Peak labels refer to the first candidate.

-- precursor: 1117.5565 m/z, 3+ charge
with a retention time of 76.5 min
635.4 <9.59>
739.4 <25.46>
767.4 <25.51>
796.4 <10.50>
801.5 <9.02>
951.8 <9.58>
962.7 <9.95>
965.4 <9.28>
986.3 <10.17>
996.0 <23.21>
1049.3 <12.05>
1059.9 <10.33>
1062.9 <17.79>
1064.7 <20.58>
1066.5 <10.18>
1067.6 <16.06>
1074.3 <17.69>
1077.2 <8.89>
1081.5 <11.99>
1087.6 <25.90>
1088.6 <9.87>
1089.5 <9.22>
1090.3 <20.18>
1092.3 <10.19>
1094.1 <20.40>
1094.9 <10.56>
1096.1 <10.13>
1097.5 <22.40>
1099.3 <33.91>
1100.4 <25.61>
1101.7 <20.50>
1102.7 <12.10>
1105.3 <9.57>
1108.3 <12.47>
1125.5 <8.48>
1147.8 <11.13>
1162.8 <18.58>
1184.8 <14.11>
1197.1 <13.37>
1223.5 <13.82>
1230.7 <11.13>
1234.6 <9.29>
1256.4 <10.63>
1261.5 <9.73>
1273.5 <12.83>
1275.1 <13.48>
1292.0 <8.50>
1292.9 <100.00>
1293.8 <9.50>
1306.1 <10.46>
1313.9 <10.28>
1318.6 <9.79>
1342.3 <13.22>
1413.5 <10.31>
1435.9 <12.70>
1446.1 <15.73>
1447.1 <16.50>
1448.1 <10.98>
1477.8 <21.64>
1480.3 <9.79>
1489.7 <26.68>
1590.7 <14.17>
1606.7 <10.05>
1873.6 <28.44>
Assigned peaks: 635.4 [y5], 739.4 [y13^2 or a6], 767.4 [b6], 796.4 [y14^2], 986.3 [b17^2], 1059.9 [b18^2], 1064.7 [y19^2], 1066.5 [a9], 1223.5 [b10], 1292.9 [y23^2], 1342.3 [y24^2], 1477.8 [y13], 1480.3 [y26^2], 1489.7 [b26^2], 1590.7 [y14]
Possible peptides:
1. DYIFEVPETEPVNNIIPFASIQAQDFPTR (highly likely)
Elemental formula: C154H228N36O48
Calculated mass: 3349.6507 Da
Mass error: -0.9 ppm
Share of listed intensity explained: 32%
Cleavages seen: 10 of 28
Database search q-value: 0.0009
Neutral mass: 3349.648 Da

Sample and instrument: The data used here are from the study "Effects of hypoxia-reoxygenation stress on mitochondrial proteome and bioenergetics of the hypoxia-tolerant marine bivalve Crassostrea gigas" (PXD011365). The sample originates from Magallana gigas. Recorded for this sample: material: gill mitochondria. Protease used: trypsin. The peptide ions were fragmented by CID. MS2 resolution: low (0.5 m/z tolerance).